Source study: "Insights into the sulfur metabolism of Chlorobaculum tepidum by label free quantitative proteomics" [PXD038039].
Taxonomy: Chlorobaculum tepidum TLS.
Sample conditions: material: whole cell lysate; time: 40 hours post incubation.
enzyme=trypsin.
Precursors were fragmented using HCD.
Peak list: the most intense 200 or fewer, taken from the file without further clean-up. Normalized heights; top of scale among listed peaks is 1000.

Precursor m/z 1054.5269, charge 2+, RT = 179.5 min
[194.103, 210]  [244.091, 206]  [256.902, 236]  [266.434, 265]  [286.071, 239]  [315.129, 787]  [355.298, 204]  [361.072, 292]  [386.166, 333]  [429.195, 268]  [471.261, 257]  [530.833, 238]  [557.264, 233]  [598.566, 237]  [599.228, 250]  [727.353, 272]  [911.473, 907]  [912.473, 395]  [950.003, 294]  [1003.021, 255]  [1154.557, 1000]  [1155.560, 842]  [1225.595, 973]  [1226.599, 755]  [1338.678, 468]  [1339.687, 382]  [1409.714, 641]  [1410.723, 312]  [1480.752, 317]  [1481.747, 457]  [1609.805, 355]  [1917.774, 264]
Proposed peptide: AQDALEAALAGADALGFNFSR (confidence 99%)
Mods: none
Chemical formula: C92H142N26O31
Monoisotopic mass: 2107.0334 Da
Mass error: +2.8 ppm
Protein match: N-(5'-phosphoribosyl)anthranilate isomerase (trpF, Q8KEH1)
Location: 12-32
Taxon: Chlorobaculum tepidum
Fragment matches: 244.091 is internal-QD, 315.129 is b3+, 386.166 is b4+, 429.195 is internal-DALE, 727.353 is y6+, 911.473 is y8+, 912.473 is y8+ isotope, 1154.557 is y11+, 1155.560 is y11+ isotope, 1225.595 is y12+, 1226.599 is y12+ isotope, 1338.678 is y13+, 1339.687 is y13+ isotope, 1409.714 is y14+, 1410.723 is y14+ isotope, 1480.752 is y15+, 1481.747 is y15+ isotope, 1609.805 is y16+